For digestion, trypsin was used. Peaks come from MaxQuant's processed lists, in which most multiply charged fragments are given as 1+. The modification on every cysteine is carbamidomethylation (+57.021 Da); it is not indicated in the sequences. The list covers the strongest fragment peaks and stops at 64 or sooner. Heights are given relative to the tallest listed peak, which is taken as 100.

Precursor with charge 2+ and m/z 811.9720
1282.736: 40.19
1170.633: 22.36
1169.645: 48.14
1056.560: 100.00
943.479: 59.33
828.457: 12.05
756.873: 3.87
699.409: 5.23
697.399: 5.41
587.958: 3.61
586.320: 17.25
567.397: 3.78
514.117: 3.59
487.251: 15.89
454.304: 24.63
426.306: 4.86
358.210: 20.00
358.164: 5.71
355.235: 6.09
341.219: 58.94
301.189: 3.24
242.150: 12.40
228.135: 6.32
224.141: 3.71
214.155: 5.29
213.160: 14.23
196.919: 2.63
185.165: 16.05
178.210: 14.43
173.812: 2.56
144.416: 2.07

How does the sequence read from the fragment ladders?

The precursor ion at m/z 811.9720 carries charge 2+, so its neutral mass is 1621.929 Da.

Start at 19.018 (water plus a proton) and follow the y series from the C-terminus:
y ion 301.189: +282.171 = a stretch of undetermined residues
y ion 358.210: +57.021 = G
y ion 487.251: +129.041 = E
y ion 586.320: +99.069 = V
y ion 699.409: +113.089 = L/I
y ion 828.457: +129.048 = E
y ion 943.479: +115.022 = D
y ion 1056.560: +113.081 = L/I
y ion 1169.645: +113.085 = L/I
y ion 1282.736: +113.091 = L/I
Step from the final y ion to the whole peptide (MH+): 340.20 = a stretch of undetermined residues

b series, reading in from the N-terminus, initial value a proton (1.007):
b2 213.160: +212.153 = a gap consistent with L/I + V
b3 341.219: +128.059 = Q
b4 454.304: +113.085 = L/I
b5 567.397: +113.093 = L/I

What the steps support is {212.153}QLLLDELVEG{282.171}; they leave the rest open. I and L are not distinguished.

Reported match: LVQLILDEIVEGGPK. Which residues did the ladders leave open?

212.153 Da is LV, whose residues add up to 212.152.
282.171 Da is GPK, whose residues add up to 282.169.
Calculated mass 1621.929 Da; observed 1621.929 Da.

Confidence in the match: 0.99
What each peak is: 301.189 is y3 +GPK, 358.210 is y4 +G, 487.251 is y5 +E, 586.320 is y6 +V, 699.409 is y7 +I, 828.457 is y8 +E, 943.479 is y9 +D, 1056.560 is y10 +L, 1169.645 is y11 +I, 1282.736 is y12 +L, 213.160 is b2 +LV, 341.219 is b3 +Q, 454.304 is b4 +L, 567.397 is b5 +I, 185.165 is a2, 426.306 is a4, 214.155 is int(QL-CO), 228.135 is int(VQ), 242.150 is int(QL), 355.235 is int(QLI), 358.164 is int(LDE)